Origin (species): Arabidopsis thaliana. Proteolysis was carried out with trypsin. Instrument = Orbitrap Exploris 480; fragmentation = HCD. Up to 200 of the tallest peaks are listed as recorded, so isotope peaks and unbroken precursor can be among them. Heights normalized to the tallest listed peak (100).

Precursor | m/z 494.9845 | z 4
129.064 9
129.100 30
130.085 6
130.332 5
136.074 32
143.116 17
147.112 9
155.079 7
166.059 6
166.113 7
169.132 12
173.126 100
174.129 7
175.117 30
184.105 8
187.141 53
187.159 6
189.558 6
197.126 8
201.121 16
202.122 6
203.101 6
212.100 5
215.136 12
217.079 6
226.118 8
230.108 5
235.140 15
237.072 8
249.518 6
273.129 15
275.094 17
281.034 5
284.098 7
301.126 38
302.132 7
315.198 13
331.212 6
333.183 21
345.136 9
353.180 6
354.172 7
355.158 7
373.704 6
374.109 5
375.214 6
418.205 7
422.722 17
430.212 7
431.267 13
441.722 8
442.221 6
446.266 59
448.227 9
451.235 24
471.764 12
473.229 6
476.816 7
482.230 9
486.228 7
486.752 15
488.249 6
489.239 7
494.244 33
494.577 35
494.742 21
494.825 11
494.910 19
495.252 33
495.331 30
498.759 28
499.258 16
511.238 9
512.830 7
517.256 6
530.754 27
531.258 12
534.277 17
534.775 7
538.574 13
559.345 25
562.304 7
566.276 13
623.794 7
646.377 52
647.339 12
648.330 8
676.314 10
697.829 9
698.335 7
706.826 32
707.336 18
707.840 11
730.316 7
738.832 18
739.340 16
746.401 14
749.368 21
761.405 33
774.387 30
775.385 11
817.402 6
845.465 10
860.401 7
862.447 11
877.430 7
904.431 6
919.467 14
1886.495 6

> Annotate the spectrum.
175.12 [y1]; 331.21 [y2]; 166.11 [y2++]; 418.21 [y6++]; 482.23 [y7++]; 530.75 [y8++]; 354.17 [y8+++]; 566.28 [y9++]; 623.79 [y10++]; 738.83 [y12++]; 538.57 [y13+++]; 201.12 [b2]; 817.40 [y6-H2O]; 473.23 [y7-H2O++]; 498.76 [y8-CH4SO++]; 534.28 [y9-CH4SO++]; 730.32 [y12-NH3++]; 173.13 [a2]; 355.16 [int(PQE)]; 136.07 [imm(Y)]; 174.13 [a2 isotope]; 202.12 [b2 isotope]; 499.26 [y8-CH4SO++ isotope]; 531.26 [y8++ isotope]; 534.78 [y9-CH4SO++ isotope]; 739.34 [y12++ isotope]

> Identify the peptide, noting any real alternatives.
SLYHTEDAPQEM[Oxidation]VERR 99%

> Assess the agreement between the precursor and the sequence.
A theoretical m/z of 494.9837 puts the error at +1.6 ppm.

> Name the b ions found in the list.
b2.

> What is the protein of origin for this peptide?
Eukaryotic translation initiation factor 3 subunit E (TIF3E1, Q9C5Z3), residues 64 to 79.